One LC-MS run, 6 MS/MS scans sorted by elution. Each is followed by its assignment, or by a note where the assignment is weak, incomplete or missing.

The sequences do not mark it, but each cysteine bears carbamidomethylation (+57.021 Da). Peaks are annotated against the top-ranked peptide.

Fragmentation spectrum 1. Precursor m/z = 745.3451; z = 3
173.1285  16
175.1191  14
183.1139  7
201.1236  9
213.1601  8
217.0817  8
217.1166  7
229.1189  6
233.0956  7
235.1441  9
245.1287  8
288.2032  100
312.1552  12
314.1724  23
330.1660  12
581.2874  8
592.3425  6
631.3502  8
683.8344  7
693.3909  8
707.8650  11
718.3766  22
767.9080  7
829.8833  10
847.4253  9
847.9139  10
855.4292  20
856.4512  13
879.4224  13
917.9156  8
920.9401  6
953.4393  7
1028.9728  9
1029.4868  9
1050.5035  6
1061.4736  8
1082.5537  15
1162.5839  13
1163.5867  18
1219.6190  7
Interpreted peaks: 173.1285 is a2; 175.1191 is y1; 183.1139 is b2-H2O; 201.1236 is b2; 217.0817 is SE internal; 229.1189 is VE internal; 288.2032 is y2; 312.1552 is b3-H2O; 330.1660 is b3; 631.3502 is y5; 683.8344 is y11++; 718.3766 is y6; 829.8833 is y13++; 855.4292 is y7; 879.4224 is y14++; 1082.5537 is y9; 1219.6190 is y10
Assignment: ISEM[Oxidation]VEYM[Oxidation]HNLHSEVDIR [confident]
Intensity explained: 57% | Residues whose order the peaks leave open: I1-S2, E6-Y7, N10-L11, E14-D16

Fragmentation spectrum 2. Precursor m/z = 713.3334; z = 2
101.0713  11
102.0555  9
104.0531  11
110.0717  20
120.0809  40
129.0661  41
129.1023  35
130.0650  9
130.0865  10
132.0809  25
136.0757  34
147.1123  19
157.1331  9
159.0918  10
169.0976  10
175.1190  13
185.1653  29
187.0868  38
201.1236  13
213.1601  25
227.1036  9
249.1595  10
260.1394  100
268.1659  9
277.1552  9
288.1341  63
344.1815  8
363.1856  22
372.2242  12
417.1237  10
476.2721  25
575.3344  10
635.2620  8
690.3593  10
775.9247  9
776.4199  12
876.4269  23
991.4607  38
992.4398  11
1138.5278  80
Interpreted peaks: 120.0809 is F immonium; 129.1023 is y1-H2O; 130.0865 is y1-NH3; 147.1123 is y1; 159.0918 is W immonium; 185.1653 is VL-CO internal; 213.1601 is VL internal; 260.1394 is a2; 288.1341 is b2; 363.1856 is y3; 417.1237 is DADD internal; 476.2721 is y4; 575.3344 is y5; 690.3593 is y6; 876.4269 is y8; 991.4607 is y9; 1138.5278 is y10
Assignment: TWFDADDVLTDK [confident]
Intensity explained: 62% | Residues whose order the peaks leave open: T1-W2, A5-D6, T10-D11

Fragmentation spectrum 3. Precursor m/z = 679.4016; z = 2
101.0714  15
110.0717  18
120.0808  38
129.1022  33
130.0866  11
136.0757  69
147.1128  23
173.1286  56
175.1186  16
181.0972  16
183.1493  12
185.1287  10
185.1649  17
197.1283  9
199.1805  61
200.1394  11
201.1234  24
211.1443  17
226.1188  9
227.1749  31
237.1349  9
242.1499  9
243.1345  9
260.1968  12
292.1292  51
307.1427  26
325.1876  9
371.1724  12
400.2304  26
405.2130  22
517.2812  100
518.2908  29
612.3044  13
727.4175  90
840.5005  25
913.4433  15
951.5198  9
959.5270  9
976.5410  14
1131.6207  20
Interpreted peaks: 101.0714 is Q immonium; 129.1022 is y1-H2O; 130.0866 is y1-NH3; 136.0757 is Y immonium; 147.1128 is y1; 183.1493 is LP-CO internal; 199.1805 is a2; 211.1443 is LP internal; 227.1749 is b2; 242.1499 is QL internal; 292.1292 is YQ internal; 307.1427 is y2; 371.1724 is PLC internal; 405.2130 is IYQ internal; 517.2812 is y4; 727.4175 is y6; 840.5005 is y7; 1131.6207 is y9
Assignment: LIYQLPLPLCK [confident]
Intensity explained: 63% | Residues whose order the peaks leave open: Y3-Q4, P6-L7, P8-L9

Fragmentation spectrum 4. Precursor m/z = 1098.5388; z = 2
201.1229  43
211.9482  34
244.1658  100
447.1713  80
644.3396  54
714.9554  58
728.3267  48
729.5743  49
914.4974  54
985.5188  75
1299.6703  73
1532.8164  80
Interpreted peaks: 244.1658 is y2; 447.1713 is b4-NH3; 914.4974 is y8; 985.5188 is y9; 1532.8164 is y14
Assignment: QMFGAEGYEVVAINDLTNPK [possible]

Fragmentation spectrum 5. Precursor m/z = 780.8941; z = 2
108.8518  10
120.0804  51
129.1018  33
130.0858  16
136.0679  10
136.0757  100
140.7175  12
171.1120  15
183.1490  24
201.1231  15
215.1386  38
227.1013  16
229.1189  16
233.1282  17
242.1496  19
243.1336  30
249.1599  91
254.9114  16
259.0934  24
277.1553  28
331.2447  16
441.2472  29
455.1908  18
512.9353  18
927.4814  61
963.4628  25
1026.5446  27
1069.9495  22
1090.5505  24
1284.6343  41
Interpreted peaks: 120.0804 is F immonium; 129.1018 is y1-H2O; 130.0858 is y1-NH3; 136.0757 is Y immonium; 201.1231 is EV-CO internal; 215.1386 is IE-CO internal; 229.1189 is EV internal; 243.1336 is IE internal; 249.1599 is a2; 259.0934 is EE internal; 277.1553 is b2; 441.2472 is y3; 927.4814 is y8; 1026.5446 is y9; 1284.6343 is y11
Assignment: YIEEVGAMNIFFK [probable]
Intensity explained: 70% | Residues whose order the peaks leave open: Y1-I2, G6-I10, F11-K13

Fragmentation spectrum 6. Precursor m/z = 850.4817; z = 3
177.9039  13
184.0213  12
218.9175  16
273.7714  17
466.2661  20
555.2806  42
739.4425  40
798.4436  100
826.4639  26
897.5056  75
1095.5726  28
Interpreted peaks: 555.2806 is PIDSAA internal; 739.4425 is b7; 798.4436 is y8; 826.4639 is b8; 897.5056 is y9; 1095.5726 is b11
Assignment: QIVGDLISPGDFVVLVVPIDSAAPK [possible]

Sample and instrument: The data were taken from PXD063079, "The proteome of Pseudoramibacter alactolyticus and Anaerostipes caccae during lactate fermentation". The study covers Anaerostipes caccae and Pseudoramibacter alactolyticus. Proteomics of the chain-elongating bacteria Pseudoramibacter alactolyticus and Anaerostipes caccae grown on lactate with added acetate. For P. alactolyticus, the effect of leaving out acetate on the soluble proteome was also tested by comparing cultures grown on lactate with and without acetate. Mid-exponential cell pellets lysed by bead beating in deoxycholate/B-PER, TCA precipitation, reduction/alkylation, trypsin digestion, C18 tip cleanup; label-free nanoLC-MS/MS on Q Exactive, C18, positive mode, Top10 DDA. Experimental condition: material: cells; time: mid-exponential phase. Enzyme used for proteolysis: trypsin. The peptide ions were fragmented by HCD; the mass spectrometer was Q Exactive.